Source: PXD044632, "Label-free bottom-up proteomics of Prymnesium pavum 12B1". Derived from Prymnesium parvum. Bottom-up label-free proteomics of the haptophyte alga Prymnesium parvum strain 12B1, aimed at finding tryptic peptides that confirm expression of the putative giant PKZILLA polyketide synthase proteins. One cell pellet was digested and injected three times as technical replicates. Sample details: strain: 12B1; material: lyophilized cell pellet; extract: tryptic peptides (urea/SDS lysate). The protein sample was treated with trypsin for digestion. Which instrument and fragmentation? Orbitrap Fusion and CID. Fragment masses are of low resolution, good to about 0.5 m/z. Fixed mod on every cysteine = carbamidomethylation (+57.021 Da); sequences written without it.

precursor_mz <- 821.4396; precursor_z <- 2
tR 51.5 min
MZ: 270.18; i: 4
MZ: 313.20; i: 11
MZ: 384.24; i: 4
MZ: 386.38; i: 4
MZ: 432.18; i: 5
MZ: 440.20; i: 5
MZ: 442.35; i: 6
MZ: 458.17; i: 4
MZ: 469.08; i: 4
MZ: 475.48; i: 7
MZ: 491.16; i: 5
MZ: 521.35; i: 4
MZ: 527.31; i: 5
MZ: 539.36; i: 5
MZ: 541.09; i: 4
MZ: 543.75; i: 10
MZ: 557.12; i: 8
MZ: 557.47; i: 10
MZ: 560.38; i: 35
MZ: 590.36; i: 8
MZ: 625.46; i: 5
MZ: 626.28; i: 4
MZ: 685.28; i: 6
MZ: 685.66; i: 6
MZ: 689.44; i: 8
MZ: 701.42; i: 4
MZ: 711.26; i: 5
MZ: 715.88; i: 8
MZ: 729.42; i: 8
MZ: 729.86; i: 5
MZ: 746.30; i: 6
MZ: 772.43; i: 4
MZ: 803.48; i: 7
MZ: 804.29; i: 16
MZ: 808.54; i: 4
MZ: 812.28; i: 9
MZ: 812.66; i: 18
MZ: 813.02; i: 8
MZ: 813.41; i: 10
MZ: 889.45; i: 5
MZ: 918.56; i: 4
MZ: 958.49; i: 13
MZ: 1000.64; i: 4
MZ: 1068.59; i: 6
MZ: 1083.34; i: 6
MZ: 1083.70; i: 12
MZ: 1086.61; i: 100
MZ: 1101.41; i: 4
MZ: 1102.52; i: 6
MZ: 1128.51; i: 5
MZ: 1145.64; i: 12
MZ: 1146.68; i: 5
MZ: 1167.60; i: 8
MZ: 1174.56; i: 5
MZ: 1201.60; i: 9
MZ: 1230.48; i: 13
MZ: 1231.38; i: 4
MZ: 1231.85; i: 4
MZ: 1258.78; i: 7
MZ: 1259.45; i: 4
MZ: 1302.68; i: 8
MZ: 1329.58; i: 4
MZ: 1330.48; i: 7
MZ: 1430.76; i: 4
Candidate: LAAQIQQEAVDAEKK (very strong)
Mods: none
Formula: C70H120N20O25
Calculated mass: 1640.8733 Da
Mass error: -5.3 ppm
Share of listed intensity explained: 22%
Bonds covered: 8 of 14
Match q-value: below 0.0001
Species: Prymnesium parvum
Ions assigned:
MZ: 270.18; i: 4; ann: none
MZ: 313.20; i: 11; ann: none
MZ: 384.24; i: 4; ann: b4+
MZ: 386.38; i: 4; ann: y3-H2O+
MZ: 432.18; i: 5; ann: none
MZ: 440.20; i: 5; ann: none
MZ: 442.35; i: 6; ann: none
MZ: 458.17; i: 4; ann: none
MZ: 469.08; i: 4; ann: none
MZ: 475.48; i: 7; ann: y4+
MZ: 491.16; i: 5; ann: none
MZ: 521.35; i: 4; ann: none
MZ: 527.31; i: 5; ann: none
MZ: 539.36; i: 5; ann: none
MZ: 541.09; i: 4; ann: none
MZ: 543.75; i: 10; ann: none
MZ: 557.12; i: 8; ann: none
MZ: 557.47; i: 10; ann: none
MZ: 560.38; i: 35; ann: none
MZ: 590.36; i: 8; ann: y5+
MZ: 625.46; i: 5; ann: b6+
MZ: 626.28; i: 4; ann: none
MZ: 685.28; i: 6; ann: none
MZ: 685.66; i: 6; ann: none
MZ: 689.44; i: 8; ann: y6+
MZ: 701.42; i: 4; ann: none
MZ: 711.26; i: 5; ann: none
MZ: 715.88; i: 8; ann: none
MZ: 729.42; i: 8; ann: y13++
MZ: 729.86; i: 5; ann: none
MZ: 746.30; i: 6; ann: none
MZ: 772.43; i: 4; ann: none
MZ: 803.48; i: 7; ann: none
MZ: 804.29; i: 16; ann: none
MZ: 808.54; i: 4; ann: none
MZ: 812.28; i: 9; ann: none
MZ: 812.66; i: 18; ann: prec-H2O++
MZ: 813.02; i: 8; ann: none
MZ: 813.41; i: 10; ann: prec-NH3++
MZ: 889.45; i: 5; ann: y8+
MZ: 918.56; i: 4; ann: none
MZ: 958.49; i: 13; ann: none
MZ: 1000.64; i: 4; ann: y9-NH3+
MZ: 1068.59; i: 6; ann: none
MZ: 1083.34; i: 6; ann: none
MZ: 1083.70; i: 12; ann: none
MZ: 1086.61; i: 100; ann: none
MZ: 1101.41; i: 4; ann: none
MZ: 1102.52; i: 6; ann: none
MZ: 1128.51; i: 5; ann: y10-NH3+
MZ: 1145.64; i: 12; ann: y10+
MZ: 1146.68; i: 5; ann: y10+ isotope
MZ: 1167.60; i: 8; ann: b11+
MZ: 1174.56; i: 5; ann: none
MZ: 1201.60; i: 9; ann: none
MZ: 1230.48; i: 13; ann: none
MZ: 1231.38; i: 4; ann: none
MZ: 1231.85; i: 4; ann: none
MZ: 1258.78; i: 7; ann: y11+
MZ: 1259.45; i: 4; ann: none
MZ: 1302.68; i: 8; ann: none
MZ: 1329.58; i: 4; ann: none
MZ: 1330.48; i: 7; ann: none
MZ: 1430.76; i: 4; ann: none